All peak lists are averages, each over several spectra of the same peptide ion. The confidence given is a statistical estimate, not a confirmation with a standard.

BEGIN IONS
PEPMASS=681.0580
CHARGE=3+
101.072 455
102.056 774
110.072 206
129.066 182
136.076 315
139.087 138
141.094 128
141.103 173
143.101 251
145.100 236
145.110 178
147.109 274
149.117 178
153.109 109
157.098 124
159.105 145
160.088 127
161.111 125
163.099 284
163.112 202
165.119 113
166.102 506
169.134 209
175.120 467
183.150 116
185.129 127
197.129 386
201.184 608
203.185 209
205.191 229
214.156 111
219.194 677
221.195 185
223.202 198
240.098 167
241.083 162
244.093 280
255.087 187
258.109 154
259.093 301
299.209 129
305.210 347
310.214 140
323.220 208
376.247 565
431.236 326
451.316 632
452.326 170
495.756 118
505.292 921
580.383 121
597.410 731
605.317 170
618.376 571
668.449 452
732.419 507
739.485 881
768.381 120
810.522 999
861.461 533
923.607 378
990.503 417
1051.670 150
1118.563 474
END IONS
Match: (itraq8)-AEINEEQLAAAPVIIR [0.99]
PTMs: an iTRAQ 8-plex tag on the N-terminus | Elemental formula: C83[13C]7H153N24[15N]O28 | Monoisotopic mass: 2040.1522 Da | Share of listed intensity explained: 59% | Order not shown by the fragments: P12-I15
Interpreted peaks: 810.522 (y8); 505.292 (b2); 739.485 (y7); 102.056 (imm(E)); 597.410 (y5); 618.376 (b3); 376.247 (b1); 861.461 (b5); 732.419 (b4); 1118.563 (b7); 175.120 (y1); 101.072 (imm(Q)); 668.449 (y6); 990.503 (b6); 197.129 (int(PV)); 923.607 (y9); 305.210 (tag ion); 259.093 (int(EE)); 244.093 (int(NE)); 169.134 (int(PV-CO)); 240.098 (int(EQ-H2O)); 241.083 (int(EE-H2O)); 258.109 (int(EQ)); 1051.670 (y10); 310.214 (int(PVI)); 299.209 (y5++); 185.129 (int(LA)); 580.383 (y5-NH3)

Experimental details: Organism of origin: Escherichia coli. Fragmentation: HCD.